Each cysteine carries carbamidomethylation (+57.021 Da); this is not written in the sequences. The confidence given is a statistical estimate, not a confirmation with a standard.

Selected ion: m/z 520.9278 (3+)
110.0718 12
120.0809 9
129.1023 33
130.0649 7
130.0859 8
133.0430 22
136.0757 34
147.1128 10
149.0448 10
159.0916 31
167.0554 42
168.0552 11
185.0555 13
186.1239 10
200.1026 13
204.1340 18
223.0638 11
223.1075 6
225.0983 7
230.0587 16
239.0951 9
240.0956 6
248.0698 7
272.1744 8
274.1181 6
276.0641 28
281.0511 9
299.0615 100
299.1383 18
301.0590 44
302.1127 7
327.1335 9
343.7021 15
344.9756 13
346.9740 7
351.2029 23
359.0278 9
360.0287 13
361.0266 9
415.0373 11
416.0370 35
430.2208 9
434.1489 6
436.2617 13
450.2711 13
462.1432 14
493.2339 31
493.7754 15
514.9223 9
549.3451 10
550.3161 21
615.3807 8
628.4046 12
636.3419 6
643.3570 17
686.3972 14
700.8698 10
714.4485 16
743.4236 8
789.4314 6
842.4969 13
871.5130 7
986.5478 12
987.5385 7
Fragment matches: 147.1128 = y1 +K | 204.1340 = y2 +G | 351.2029 = y3 +F | 450.2711 = y4 +V | 549.3451 = y5 +V | 686.3972 = y6 +H | 343.7021 = y6^2 | 871.5130 = y8 +GK | 436.2617 = y8^2 | 986.5478 = y9 +D | 493.7754 = y9^2 | 550.3161 = y10^2 +L | 643.3570 = y11^2 +W | 700.8698 = y12^2 +D | 276.0641 = b2 +CD | 462.1432 = b3 +W | 129.1023 = y1-18 | 130.0859 = y1-17 | 186.1239 = y2-18 | 133.0430 = a1 | 248.0698 = a2 | 434.1489 = a3 | 514.9223 = p-18^3 | 110.0718 = immonium H | 120.0809 = immonium F | 159.0916 = immonium W
Leading candidate: CDWLDGKHVVFGK (very high, 99%)
Modifications: only the fixed ones
Elemental formula: C71H105N19O19S
Calculated monoisotopic mass: 1559.7555 Da
Mass error: +3.9 ppm
Explained intensity: 39%
Measured neutral mass: 1559.762 Da

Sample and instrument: Origin (species): Homo sapiens. Recorded for this sample: strain: HEK293T; material: cells. Protein cleavage by trypsin. Precursor fragmentation: HCD.